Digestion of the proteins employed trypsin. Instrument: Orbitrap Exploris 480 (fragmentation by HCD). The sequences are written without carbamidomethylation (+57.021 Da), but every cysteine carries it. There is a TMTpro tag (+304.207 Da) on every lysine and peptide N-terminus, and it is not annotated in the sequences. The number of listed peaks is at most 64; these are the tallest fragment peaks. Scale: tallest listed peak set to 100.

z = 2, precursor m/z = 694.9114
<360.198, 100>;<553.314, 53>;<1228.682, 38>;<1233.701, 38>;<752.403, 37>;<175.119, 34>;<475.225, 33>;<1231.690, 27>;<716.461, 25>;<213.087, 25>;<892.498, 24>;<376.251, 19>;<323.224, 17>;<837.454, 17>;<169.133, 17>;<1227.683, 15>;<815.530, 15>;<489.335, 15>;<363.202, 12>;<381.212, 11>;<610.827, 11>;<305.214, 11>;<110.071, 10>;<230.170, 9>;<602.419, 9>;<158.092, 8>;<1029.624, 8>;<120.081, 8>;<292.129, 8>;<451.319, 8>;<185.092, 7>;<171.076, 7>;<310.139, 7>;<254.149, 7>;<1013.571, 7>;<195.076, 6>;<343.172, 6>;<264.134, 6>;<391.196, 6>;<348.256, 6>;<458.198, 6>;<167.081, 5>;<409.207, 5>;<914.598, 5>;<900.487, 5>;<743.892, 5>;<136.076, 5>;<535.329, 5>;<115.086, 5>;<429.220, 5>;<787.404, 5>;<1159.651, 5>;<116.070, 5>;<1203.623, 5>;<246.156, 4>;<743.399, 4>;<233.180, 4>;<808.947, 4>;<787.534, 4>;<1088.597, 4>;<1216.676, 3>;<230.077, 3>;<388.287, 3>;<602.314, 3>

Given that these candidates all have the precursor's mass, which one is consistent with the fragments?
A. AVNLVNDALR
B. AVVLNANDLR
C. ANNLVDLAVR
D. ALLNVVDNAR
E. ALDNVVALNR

D, peptide ALLNVVDNAR. Per candidate, the matched b and y ions number 3 for A, 3 for B, 3 for C, 14 for D and 5 for E.

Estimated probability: 99%
Fragment assignments: y1-NH3 = 158.092 | y1 = 175.119 | y2 = 246.156 | tag ion = 305.214 | y3-NH3 = 343.172 | a1 = 348.256 | y3 = 360.198 | b1 = 376.251 | y4-NH3 = 458.198 | y4 = 475.225 | b2 = 489.335 | b3 = 602.419 | b4 = 716.461 | y7 = 787.404 | a5 = 787.534 | b5 = 815.530 | y8 = 900.487 | b6 = 914.598 | y9 = 1013.571 | b7 = 1029.624